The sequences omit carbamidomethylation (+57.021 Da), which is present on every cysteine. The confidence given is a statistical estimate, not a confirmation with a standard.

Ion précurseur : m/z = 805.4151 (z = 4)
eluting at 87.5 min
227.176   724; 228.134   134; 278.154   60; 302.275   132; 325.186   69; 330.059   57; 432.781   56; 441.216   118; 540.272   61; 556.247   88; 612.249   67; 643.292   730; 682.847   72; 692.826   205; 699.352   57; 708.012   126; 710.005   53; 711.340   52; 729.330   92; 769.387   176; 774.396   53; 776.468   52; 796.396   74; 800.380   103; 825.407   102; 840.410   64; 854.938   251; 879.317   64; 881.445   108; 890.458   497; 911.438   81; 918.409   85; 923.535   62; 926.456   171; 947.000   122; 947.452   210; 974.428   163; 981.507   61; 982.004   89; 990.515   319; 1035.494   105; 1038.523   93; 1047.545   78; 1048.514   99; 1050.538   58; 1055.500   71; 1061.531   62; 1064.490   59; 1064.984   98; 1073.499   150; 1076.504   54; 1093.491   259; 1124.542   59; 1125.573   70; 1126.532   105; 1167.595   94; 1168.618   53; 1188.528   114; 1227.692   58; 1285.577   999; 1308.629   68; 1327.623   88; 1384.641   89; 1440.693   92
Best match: TNPNLGLDTEALSLATPSRNNITGLVDYMK
How sure: 0.90
Modified residues: none | Molecular formula: C138H228N38O48S | Monoisotopic mass: 3217.6289 Da | Share of listed intensity explained: 26% | From protein: Photosystem II extrinsic protein V (psbV, D1J771) | Protein's organism: Ectocarpus siliculosus | Observed mass: 3217.631 Da | Order not shown by the fragments: T1-L5, G6-D8, T16-V26, M29-K30
Annotated peaks: y2 (278.154) | internal PNL (325.186) | y3 (441.216) | b5 (540.272) | y4 (556.247) | b8 (825.407) | y15++ (854.938) | y16-H2O++ (881.445) | y16++ (890.458) | b9 (926.456) | y17++ (947.000) | y18-H2O++ (981.507) | y18-NH3++ (982.004) | y18++ (990.515) | b10 (1055.500) | b11 (1126.532) | b13-H2O (1308.629)

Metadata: This one is from Ectocarpus siliculosus. Histones acid-extracted from isolated nuclei, TCA-precipitated, separated on 14% SDS-PAGE; bands excised and digested with trypsin/LysC (or chymotrypsin, ArgC, elastase); nanoLC-MS/MS on Q Exactive HF-X or TripleTOF 6600, Mascot search. Conditions of this sample: strain: Ec32; material: histones from isolated nuclei; extract: acid-extracted histones, SDS-PAGE gel band, protease digest. Protease for the digest: trypsin. Instrument: Q Exactive HF-X; fragmentation: HCD.